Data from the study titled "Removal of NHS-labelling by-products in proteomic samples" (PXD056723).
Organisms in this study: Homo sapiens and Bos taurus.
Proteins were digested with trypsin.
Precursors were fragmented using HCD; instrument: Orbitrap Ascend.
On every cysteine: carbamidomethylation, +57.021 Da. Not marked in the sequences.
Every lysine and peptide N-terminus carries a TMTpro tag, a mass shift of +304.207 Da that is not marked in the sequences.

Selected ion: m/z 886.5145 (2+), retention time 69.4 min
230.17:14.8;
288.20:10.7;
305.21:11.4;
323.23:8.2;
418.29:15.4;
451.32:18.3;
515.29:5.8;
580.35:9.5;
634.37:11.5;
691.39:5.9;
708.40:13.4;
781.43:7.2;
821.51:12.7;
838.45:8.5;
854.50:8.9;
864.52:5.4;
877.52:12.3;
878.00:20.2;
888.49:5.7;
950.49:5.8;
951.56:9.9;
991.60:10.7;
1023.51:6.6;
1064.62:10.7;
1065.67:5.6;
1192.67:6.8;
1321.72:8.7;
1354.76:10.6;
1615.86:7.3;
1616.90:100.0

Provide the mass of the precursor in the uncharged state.
Subtract 1.00728 from the m/z and multiply the result by 2: 1771.014 Da.

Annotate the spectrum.
intact tag (305.21); b1 (418.29); y1 (451.32); y2 (580.35); b3 (634.37); y3-NH3 (691.39); y3 (708.40); b4 (781.43); y4 (821.51); b5 (838.45); precursor-H2O++ (877.52); precursor-NH3++ (878.00); b6 (951.56); y6 (991.60); b7 (1064.62); b8 (1192.67); b9 (1321.72); y9 (1354.76)

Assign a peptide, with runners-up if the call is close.
1. LSEFGLIQEK - 0.99

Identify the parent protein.
Complex I assembly factor ACAD9, mitochondrial (ACAD9, Q9H845, Homo sapiens), residues 336 to 345; it is shared, with other genes numbering 1.